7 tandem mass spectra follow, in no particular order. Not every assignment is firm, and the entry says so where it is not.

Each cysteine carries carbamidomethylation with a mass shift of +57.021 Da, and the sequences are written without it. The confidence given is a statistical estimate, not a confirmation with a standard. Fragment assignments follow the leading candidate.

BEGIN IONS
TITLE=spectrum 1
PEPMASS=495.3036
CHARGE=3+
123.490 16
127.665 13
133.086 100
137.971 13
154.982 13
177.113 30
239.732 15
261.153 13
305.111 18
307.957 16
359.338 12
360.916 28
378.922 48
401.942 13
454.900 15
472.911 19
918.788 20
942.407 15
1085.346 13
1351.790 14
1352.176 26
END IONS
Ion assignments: y2 at 261.153
Ranked matches:
1. LDSAKRLLNVINK, probability 0.35
Neutral mass: 1482.889 Da

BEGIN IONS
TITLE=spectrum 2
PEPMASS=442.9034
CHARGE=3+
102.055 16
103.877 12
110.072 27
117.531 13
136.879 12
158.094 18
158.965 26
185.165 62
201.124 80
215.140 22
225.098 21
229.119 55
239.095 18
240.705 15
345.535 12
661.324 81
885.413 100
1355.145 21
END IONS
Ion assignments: -
Ranked matches: not identified
Neutral mass: 1325.688 Da

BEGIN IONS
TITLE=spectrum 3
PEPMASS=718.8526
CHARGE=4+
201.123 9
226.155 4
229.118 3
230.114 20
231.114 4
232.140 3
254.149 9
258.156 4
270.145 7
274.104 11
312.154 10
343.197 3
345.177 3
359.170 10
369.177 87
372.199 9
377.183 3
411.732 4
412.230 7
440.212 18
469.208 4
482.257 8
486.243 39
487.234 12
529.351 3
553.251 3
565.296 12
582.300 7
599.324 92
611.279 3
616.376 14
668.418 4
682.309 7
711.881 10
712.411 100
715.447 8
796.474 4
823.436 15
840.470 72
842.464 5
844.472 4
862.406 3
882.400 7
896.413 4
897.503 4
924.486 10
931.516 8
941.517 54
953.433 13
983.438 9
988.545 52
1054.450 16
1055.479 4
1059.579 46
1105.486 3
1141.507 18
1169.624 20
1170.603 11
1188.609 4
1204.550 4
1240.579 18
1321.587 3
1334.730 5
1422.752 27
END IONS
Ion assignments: -
Ranked matches: no confident match
Neutral mass: 2871.381 Da

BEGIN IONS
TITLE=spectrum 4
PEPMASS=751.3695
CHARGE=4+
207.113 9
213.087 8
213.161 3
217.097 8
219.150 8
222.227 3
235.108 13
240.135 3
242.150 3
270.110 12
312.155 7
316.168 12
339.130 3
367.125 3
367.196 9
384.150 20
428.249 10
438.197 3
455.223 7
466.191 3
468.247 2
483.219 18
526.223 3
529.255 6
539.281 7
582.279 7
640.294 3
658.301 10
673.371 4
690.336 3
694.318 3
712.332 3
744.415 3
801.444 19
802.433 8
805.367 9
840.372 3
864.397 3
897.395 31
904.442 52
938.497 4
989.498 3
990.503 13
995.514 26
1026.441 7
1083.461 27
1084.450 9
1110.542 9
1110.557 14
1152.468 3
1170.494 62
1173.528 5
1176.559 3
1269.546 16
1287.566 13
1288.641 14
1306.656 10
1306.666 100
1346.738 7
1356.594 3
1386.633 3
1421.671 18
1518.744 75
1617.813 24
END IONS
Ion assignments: -
Ranked matches: no reliable match
Neutral mass: 3001.449 Da

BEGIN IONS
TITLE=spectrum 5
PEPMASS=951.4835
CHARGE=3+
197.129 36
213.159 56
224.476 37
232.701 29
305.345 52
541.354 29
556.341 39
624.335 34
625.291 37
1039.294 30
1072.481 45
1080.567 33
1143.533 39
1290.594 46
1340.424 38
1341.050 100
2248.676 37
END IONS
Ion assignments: y5 at 625.291, y9 at 1072.481, y10 at 1143.533, y11 at 1290.594, b2 at 213.159, b5 at 556.341
Ranked matches:
1. VIITEIDPINALQAAM(+15.99)AGYQVTTM(+15.99)EK, probability 0.60
Neutral mass: 2851.429 Da

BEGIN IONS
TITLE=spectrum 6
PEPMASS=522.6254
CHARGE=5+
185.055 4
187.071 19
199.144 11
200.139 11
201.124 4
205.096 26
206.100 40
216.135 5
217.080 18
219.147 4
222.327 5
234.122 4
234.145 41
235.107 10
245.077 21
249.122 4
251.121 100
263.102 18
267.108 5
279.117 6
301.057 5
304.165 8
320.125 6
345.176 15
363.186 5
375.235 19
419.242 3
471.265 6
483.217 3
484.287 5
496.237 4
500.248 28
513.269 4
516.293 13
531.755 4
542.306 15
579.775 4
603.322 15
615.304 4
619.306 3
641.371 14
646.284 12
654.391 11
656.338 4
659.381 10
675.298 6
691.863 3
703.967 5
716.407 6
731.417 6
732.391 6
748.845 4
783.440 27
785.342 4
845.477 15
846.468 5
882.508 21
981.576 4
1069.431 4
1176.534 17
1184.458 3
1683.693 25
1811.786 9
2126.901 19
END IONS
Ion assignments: y2 at 234.145, y3 at 363.186, y4 at 500.248, y8 2+ at 496.237, y9 2+ at 531.755, y10 at 1176.534, y11 2+ at 646.284, y14 at 1683.693, y15 at 1811.786, y18 at 2126.901, b2 at 279.117, b18 3+ at 703.967, y2-H2O at 216.135, y3-H2O at 345.176, y4-NH3 at 483.217, y10-H2O 2+ at 579.775, a2 at 251.121, internal-GFD at 320.125
Ranked matches:
1. MFGFDEAKDNYDNAYRGDHESK, probability 0.99
Calculated monoisotopic mass: 2608.0925 Da; Neutral mass: 2608.091 Da

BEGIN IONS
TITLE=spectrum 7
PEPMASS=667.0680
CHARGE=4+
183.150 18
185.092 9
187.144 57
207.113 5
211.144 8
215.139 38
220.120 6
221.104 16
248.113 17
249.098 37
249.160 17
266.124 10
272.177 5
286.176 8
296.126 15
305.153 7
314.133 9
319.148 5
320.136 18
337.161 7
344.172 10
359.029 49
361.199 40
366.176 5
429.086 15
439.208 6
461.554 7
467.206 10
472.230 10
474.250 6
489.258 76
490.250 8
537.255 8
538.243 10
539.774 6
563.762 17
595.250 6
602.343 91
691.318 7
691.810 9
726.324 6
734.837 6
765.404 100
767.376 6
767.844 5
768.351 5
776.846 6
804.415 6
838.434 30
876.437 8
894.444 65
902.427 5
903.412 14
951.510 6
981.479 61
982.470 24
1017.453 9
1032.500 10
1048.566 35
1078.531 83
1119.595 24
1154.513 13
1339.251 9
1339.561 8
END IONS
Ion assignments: y2 at 361.199, y3 at 489.258, y4 at 602.343, y5 at 765.404, y6 at 894.444, y7 at 981.479, y8 at 1078.531, y8 2+ at 539.774, y11 2+ at 691.318, b2 at 266.124, b3 at 337.161, y2-NH3 at 344.172, y3-NH3 at 472.230, y6-H2O at 876.437, y6-NH3 2+ at 439.208, b2-H2O at 248.113, b2-NH3 at 249.098, b3-H2O at 319.148, b3-NH3 at 320.136, b4-NH3 at 467.206, b5-H2O at 537.255, b5-NH3 at 538.243, b8-H2O at 902.427, b8-NH3 at 903.412, b9-NH3 at 1017.453, b10-NH3 at 1154.513, b12-NH3 2+ at 691.810, b13-H2O 2+ at 734.837, internal-PS at 185.092, internal-PSE-H2O at 296.126, internal-PSE at 314.133, internal-HID at 366.176
Ranked matches:
1. QHAFAHIDNHLDSTPSEYIQWR, probability 0.90
Calculated monoisotopic mass: 2664.2469 Da; Neutral mass: 2664.243 Da

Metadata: The biological source of the sample is Verticillium dahliae JR2. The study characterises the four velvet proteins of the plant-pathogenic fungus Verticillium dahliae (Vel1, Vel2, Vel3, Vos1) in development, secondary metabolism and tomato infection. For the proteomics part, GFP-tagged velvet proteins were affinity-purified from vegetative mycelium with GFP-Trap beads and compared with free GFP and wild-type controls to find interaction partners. Mycelium grown 72 h in potato dextrose medium; lysate GFP-Trap pull-down, glycine elution, chloroform-methanol precipitation, RapiGest, trypsin digestion, StageTip cleanup; nanoLC on PepMap C18 50 cm column, Q Exactive HF, HCD, label-free quantification. Digested with trypsin. The instrument in this experiment was Q Exactive HF. Fragment m/z values are singly charged equivalents where a charge could be assigned, and as recorded otherwise.